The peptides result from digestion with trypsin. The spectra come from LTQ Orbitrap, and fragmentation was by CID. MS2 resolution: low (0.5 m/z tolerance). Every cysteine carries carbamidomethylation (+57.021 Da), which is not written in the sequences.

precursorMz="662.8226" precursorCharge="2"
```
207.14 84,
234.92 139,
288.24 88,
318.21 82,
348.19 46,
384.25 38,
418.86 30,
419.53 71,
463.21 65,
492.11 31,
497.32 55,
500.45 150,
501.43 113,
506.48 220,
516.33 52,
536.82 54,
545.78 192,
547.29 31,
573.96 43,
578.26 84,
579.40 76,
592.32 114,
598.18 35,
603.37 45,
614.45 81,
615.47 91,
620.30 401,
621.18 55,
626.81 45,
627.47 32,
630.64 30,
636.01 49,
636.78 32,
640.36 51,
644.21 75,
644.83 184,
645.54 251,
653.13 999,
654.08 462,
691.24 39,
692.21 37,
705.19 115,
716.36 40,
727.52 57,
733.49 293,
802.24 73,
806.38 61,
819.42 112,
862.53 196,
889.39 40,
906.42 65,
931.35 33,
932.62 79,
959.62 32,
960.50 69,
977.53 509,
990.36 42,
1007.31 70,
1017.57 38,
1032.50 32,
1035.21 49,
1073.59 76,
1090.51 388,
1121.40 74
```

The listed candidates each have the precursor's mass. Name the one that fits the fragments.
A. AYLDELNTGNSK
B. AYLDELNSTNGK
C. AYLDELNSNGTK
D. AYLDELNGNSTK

B

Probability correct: 99%
Labelled peaks: 207.14: a2, 234.92: b2, 318.21: y3, 348.19: b3, 463.21: b4, 506.48: y5, 545.78: y10++, 592.32: b5, 603.37: y6-NH3, 620.30: y6, 621.18: y6 isotope, 627.47: y11++, 705.19: b6, 716.36: y7-NH3, 733.49: y7, 819.42: b7, 862.53: y8, 889.39: b8-NH3, 906.42: b8, 959.62: y9-H2O, 960.50: y9-NH3, 977.53: y9, 990.36: b9-NH3, 1073.59: y10-NH3, 1090.51: y10, 1121.40: b10